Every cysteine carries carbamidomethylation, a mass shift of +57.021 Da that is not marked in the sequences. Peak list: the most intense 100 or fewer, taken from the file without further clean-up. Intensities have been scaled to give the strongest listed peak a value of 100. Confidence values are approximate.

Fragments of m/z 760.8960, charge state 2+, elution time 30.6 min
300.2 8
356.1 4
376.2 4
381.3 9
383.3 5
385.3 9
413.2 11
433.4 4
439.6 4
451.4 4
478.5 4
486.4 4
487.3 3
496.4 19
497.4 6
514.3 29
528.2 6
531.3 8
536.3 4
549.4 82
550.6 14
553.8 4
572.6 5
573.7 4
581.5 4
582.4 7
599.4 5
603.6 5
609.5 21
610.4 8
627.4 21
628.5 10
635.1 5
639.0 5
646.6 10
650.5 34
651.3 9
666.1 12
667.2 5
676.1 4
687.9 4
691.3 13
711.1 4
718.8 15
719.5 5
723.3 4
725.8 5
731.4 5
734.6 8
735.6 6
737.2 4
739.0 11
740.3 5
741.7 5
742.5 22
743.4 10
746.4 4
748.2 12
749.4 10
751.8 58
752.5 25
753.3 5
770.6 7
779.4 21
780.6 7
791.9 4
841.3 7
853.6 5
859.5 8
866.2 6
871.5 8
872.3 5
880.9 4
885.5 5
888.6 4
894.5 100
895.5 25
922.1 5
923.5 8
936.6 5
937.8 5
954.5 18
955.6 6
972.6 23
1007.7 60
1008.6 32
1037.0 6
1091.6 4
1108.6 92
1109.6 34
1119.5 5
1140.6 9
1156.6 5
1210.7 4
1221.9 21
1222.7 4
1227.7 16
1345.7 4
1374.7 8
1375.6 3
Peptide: IGELTLDETPASFK
Estimated confidence: 99%
Modifications: none | Elemental formula: C68H109N15O24 | Calculated monoisotopic mass: 1519.7770 Da | Error: +0.3 ppm | Explained intensity: 70% | Cleavages seen: 10 of 13 | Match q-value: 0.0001 | Species: Eubacterium limosum | Measured neutral mass: 1519.777 Da | Residues whose order the peaks leave open: I1-E3, P10-A11
Peaks accounted for:
894.5,y8
1108.6,y10
549.4,y5
1007.7,y9
751.8,precursor-H2O^2+
1109.6,y10 M+1
650.5,y6
1008.6,y9 M+1
514.3,b5
895.5,y8 M+1
972.6,b9
742.5,b7
1221.9,y11
627.4,b6
779.4,y7
609.5,b6-H2O
496.4,b5-H2O
954.5,b9-H2O
1227.7,b12
413.2,b4
628.5,b6 M+1
743.4,b7 M+1
385.3,a4
1140.6,b11
651.3,y6 M+1
381.3,y3
1374.7,b13
300.2,b3
610.4,b6-H2O M+1
531.3,y5-H2O
871.5,b8
780.6,y7 M+1
955.6,b9-H2O M+1
497.4,b5-H2O M+1
853.6,b8-H2O
599.4,a6
486.4,a5
1222.7,y11 M+1
1091.6,y10-NH3
1375.6,b13 M+1

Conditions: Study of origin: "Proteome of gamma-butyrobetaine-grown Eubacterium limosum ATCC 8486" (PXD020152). The biological material was derived from Eubacterium limosum. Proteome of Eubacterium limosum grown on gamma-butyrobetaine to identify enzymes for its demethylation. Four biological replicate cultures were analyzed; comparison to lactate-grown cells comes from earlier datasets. Digestion of the proteins employed trypsin. Recorded on Orbitrap Fusion. Fragments were measured at unit resolution, so match them within 0.5 m/z.